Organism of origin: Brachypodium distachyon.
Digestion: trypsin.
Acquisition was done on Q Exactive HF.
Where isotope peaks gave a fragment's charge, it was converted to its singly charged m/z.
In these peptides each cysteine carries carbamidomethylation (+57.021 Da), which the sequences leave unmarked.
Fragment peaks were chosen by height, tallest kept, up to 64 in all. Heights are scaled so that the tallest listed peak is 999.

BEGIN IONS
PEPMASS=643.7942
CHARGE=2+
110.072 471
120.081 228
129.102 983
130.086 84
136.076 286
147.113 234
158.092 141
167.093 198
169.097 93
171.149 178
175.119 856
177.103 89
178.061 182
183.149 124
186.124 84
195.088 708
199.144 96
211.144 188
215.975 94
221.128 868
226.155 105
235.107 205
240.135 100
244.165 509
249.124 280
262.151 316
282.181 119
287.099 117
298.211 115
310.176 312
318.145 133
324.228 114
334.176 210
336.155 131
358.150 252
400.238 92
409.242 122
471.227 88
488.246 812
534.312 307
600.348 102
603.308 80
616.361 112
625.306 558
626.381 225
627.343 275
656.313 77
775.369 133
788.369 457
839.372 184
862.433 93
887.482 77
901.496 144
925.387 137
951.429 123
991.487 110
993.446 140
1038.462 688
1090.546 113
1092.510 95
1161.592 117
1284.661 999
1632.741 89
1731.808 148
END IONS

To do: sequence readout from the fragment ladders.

The precursor at m/z 643.7942, charge 2+, has a neutral mass of 1285.574 Da.

From the C-terminus, the y series, with water plus one proton (19.018) as its origin:
y1 175.119: +156.101 = R
y2 262.151: +87.032 = S
y4 488.246: +226.095 = a mass that would fit E + P
y5 625.306: +137.060 = H
y6 788.369: +163.063 = Y
y7 951.429: +163.060 = Y
y8 1038.462: +87.033 = S
Last y ion to whole peptide (MH+): 248.12 = a mass that would fit F + T

The b series goes from the N-terminus, and its starting value is a proton (1.007):
b2 249.124: +248.117 = a mass that would fit F + T
b3 336.155: +87.031 = S

What the steps support is [248.117]SYYH[226.095]SR; they leave the rest open.

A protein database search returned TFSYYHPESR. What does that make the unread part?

248.117 = TF (calculated 248.116)
226.095 = PE (calculated 226.095)
The peptide's calculated mass is 1285.573 Da.

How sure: 99%
Ion assignments:
Imm-H 110.072
Imm-F 120.081
Imm-Y 136.076
y1-NH3+ 158.092
y1+ 175.119
a2+ 221.128
internal-FS 235.107
b2+ 249.124
y2+ 262.151
b3-H2O+ 318.145
b3+ 336.155
y4+ 488.246
y5+ 625.306
y6+ 788.369
y7+ 951.429
y8+ 1038.462